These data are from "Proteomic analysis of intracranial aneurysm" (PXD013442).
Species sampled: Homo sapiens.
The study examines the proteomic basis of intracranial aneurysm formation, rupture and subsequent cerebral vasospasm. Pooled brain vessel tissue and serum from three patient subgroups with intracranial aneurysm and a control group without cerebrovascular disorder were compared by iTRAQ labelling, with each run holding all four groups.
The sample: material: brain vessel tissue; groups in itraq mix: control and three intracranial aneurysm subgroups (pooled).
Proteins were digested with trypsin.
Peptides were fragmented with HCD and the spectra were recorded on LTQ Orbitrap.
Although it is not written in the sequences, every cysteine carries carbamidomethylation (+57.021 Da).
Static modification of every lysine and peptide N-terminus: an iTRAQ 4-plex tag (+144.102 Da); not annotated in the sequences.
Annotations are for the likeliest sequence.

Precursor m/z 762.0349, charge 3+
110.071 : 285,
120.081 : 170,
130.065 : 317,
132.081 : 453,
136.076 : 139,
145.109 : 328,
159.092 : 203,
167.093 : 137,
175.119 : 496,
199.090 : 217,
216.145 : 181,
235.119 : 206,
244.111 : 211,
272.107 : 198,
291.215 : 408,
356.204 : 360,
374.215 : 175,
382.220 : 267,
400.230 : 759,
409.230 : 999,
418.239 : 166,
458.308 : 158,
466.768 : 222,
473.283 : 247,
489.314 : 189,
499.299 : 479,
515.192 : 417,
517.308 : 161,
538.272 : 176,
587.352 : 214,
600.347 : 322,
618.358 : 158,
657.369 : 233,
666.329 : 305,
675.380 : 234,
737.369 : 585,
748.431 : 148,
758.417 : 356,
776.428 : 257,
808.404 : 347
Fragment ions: 110.071 imm H | 145.109 cleaved tag | 159.092 imm W | 175.119 y1 | 216.145 b1 | 235.119 int. PH | 400.230 b3-H2O | 409.230 y3 | 418.239 b3 | 489.314 a4 | 499.299 b4-H2O | 515.192 int. PCQE | 517.308 b4 | 538.272 y4 | 600.347 b5-H2O | 618.358 b5 | 657.369 b6-H2O | 666.329 y5 | 675.380 b6 | 737.369 y6 | 748.431 a7 | 758.417 b7-H2O | 776.428 b7 | 808.404 y7
Candidate: ATTVTGTPCQEWAAQEPHR
ID confidence: 0.99
Monoisotopic mass: 2283.0824 Da | Precursor error: +0.2 ppm | Share of listed intensity explained: 67% | Measured neutral mass: 2283.083 Da | Order taken from the database: P8-W12, P17-H18